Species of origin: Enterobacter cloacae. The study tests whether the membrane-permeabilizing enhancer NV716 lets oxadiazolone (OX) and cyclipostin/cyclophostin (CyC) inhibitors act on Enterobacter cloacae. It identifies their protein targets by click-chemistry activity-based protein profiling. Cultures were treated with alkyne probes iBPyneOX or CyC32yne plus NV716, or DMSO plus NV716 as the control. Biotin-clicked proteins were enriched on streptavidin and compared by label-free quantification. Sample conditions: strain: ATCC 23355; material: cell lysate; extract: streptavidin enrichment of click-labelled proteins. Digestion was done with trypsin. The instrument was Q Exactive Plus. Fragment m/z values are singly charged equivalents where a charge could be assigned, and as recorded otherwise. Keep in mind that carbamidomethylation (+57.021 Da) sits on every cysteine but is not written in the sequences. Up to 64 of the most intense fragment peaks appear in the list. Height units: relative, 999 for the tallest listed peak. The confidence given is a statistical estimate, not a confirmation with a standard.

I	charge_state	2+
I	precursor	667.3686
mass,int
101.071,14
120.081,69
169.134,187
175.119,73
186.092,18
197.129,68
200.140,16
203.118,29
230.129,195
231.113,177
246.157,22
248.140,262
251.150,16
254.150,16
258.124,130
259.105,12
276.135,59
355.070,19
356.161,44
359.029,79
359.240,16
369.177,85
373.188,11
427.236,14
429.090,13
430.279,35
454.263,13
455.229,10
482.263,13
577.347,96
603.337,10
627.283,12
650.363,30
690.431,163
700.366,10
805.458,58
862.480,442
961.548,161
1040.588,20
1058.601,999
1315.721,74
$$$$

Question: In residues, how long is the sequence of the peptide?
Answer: Residue count: 12.

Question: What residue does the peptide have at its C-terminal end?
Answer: Arginine, written R.

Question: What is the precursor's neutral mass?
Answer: In daltons, 1332.723, from (m/z − 1.00728) × 2.

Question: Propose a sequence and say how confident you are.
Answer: QFPVGDIFALAR
Est. probability: 99%
Close rivals: none found

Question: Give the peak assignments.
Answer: 175.12 = y1; 246.16 = y2; 359.24 = y3; 430.28 = y4; 577.35 = y5; 690.43 = y6; 805.46 = y7; 862.48 = y8; 961.55 = y9; 1058.60 = y10; 603.34 = y11(2+); 276.14 = b2; 373.19 = b3; 1040.59 = y10-H2O; 258.12 = b2-H2O; 356.16 = b3-NH3; 455.23 = b4-NH3; 627.28 = b6-NH3; 101.07 = a1; 248.14 = a2; 169.13 = int(PV-CO); 197.13 = int(PV); 254.15 = int(PVG); 369.18 = int(PVGD); 482.26 = int(PVGDI); 120.08 = immonium F

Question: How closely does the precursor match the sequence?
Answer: The m/z should be 667.3668 in theory, so the error is +2.7 ppm.

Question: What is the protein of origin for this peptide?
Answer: Aspartate-semialdehyde dehydrogenase (HWQ14_11910, A0A7H8UEE9), residues 28 to 39.

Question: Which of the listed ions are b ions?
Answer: b2 and b3.